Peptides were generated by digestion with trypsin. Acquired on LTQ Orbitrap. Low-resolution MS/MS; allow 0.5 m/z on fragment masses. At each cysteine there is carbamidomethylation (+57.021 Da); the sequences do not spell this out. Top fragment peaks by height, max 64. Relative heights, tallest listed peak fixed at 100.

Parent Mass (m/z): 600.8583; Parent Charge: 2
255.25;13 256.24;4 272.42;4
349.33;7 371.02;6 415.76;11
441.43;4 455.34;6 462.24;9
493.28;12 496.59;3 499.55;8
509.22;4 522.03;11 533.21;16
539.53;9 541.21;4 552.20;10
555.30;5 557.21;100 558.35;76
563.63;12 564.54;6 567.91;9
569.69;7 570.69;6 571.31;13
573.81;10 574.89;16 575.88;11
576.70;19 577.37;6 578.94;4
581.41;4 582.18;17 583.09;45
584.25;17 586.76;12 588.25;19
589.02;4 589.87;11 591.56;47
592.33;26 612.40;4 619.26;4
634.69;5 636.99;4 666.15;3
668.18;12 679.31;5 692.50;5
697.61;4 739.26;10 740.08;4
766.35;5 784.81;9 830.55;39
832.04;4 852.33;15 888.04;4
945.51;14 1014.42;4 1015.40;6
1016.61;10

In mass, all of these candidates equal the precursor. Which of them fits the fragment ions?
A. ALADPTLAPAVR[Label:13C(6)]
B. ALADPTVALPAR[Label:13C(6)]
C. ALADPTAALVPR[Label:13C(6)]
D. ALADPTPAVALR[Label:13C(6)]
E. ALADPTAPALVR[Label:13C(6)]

B (ALADPTVALPAR[Label:13C(6)]).

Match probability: 99%
Annotation: 371.02 = b(4); 415.76 = y(8)++; 462.24 = y(4); 533.21 = y(5); 541.21 = a(6); 591.56 = precursor-H2O++; 668.18 = b(7); 739.26 = b(8); 740.08 = b(8) iso1; 830.55 = y(8); 852.33 = b(9); 945.51 = y(9); 1016.61 = y(10)